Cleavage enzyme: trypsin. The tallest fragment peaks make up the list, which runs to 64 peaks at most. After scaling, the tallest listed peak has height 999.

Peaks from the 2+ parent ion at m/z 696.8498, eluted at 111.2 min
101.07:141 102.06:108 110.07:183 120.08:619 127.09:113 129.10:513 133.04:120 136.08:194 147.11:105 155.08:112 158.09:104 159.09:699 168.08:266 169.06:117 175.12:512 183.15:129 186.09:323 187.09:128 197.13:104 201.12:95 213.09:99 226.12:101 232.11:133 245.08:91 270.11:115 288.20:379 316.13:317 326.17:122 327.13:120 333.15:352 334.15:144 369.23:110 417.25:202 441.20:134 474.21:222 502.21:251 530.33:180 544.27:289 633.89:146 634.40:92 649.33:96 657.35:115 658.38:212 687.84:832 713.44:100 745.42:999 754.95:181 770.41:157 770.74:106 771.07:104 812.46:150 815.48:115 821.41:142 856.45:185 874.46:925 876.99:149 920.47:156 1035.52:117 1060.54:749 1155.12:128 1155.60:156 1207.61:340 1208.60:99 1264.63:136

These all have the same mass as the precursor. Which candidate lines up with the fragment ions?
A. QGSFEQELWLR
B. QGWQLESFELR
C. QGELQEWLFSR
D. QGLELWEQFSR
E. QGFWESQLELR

E (QGFWESQLELR). Matched b and y fragment ions: 5 for A, 7 for B, 4 for C, 4 for D and 12 for E.

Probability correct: 99%
Peak assignments:
101.07,a1
102.06,imm E
120.08,imm F
158.09,a2
159.09,imm W
168.08,b2-H2O
169.06,b2-NH3
175.12,y1
186.09,b2
288.20,y2
316.13,b3-NH3
333.15,b3
334.15,internal FW
417.25,y3
502.21,b4-NH3
530.33,y4
658.38,y5
687.84,precursor-H2O^2
745.42,y6
856.45,y7-H2O
874.46,y7
1060.54,y8
1207.61,y9
1264.63,y10